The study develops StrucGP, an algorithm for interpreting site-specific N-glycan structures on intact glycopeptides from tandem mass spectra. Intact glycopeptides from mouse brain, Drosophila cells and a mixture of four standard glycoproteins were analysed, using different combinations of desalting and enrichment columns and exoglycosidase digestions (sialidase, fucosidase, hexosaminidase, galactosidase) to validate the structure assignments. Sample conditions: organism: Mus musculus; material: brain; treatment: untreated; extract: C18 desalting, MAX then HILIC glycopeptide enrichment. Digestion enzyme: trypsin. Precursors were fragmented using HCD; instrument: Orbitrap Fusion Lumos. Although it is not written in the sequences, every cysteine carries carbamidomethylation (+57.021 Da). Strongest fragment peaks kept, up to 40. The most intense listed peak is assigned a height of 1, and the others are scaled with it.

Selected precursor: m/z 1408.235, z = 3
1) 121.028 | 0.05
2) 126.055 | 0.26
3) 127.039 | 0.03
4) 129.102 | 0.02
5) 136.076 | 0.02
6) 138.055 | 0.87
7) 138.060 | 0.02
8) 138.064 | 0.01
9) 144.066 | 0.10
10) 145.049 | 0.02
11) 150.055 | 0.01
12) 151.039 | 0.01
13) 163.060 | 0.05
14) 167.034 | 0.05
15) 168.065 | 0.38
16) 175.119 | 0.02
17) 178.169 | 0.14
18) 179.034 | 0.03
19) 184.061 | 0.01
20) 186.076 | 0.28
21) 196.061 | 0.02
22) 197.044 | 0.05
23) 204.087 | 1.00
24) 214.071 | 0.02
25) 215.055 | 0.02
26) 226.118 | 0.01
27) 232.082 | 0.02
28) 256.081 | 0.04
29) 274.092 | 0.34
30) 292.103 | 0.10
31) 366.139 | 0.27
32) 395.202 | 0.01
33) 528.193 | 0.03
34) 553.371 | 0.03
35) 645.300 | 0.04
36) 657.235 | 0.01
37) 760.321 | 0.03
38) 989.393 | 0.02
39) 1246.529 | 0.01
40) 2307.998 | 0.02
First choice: no reliable match
Neutral mass: 4221.683 Da